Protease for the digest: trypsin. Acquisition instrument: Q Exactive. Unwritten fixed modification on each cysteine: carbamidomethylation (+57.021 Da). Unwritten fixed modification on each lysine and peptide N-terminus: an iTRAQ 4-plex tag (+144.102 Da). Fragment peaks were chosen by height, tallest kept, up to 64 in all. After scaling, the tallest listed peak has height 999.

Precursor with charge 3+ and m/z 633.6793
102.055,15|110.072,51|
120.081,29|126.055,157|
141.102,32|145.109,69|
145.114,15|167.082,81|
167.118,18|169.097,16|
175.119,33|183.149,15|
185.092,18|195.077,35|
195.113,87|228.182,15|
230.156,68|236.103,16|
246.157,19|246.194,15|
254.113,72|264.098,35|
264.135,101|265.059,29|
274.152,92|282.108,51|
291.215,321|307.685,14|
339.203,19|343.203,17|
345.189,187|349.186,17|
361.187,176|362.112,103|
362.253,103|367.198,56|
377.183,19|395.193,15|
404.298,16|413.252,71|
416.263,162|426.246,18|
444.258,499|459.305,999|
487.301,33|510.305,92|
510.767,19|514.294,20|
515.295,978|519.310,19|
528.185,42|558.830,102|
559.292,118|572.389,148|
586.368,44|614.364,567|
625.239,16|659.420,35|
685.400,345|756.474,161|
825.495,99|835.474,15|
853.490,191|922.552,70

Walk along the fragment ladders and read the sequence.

Precursor m/z 633.6793, charge 3+, neutral mass 1898.016 Da.

y ladder, starting at 19.018 for water plus a proton, read from the C-terminus:
y1 291.215: +272.197 = K(+144.10)
y2 362.253: +71.038 = A
y3 459.305: +97.052 = P
y4 572.389: +113.084 = L/I
y5 659.420: +87.031 = S
y6 756.474: +97.054 = P
Subtracting the last y ion from MH+: 1142.55 = a stretch that the mass alone does not identify

The b ions, taken from the N-terminus, build up from a proton (1.007):
b1 274.152: +273.145 = E with the terminal +144.10
b2 345.189: +71.037 = A
b3 444.258: +99.069 = V
b4 515.295: +71.037 = A
b5 614.364: +99.069 = V
b6 685.400: +71.036 = A

The complement of y 756.474 lies 458.16 from b 685.400: a stretch that the mass alone does not identify

Result: EAVAVA<458.16>PSLPAK, incomplete where a mass is shown. Each L may be isoleucine.

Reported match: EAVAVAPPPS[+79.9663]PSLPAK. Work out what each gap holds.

- PPPS[+79.9663]: calculated 458.157, observed 458.16
Whole peptide: calculated 1898.016 Da, measured 1898.016.

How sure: very strong
Fragment assignments:
102.06	imm(E)
141.10	internal AP-CO
145.11	tag ion
167.08	internal PS-H2O
167.12	internal PP-CO
169.10	internal AP
185.09	internal PS
195.11	internal PP
230.16	y3(2+)
246.16	a1
265.06	internal PS[+79.9663]
274.15	b1
291.22	y1
339.20	internal AVAP
345.19	b2
362.11	internal PPS[+79.9663]
362.25	y2
413.25	y7-H3PO4(2+)
416.26	a3
426.25	b3-H2O
444.26	b3
459.31	y3
487.30	a4
510.31	y9-H3PO4(2+)
510.77	y8(2+)
515.30	b4
558.83	y10-H3PO4(2+)
559.29	y9(2+)
572.39	y4
586.37	a5
614.36	b5
659.42	y5
685.40	b6
756.47	y6
825.50	y7-H3PO4
922.55	y8-H3PO4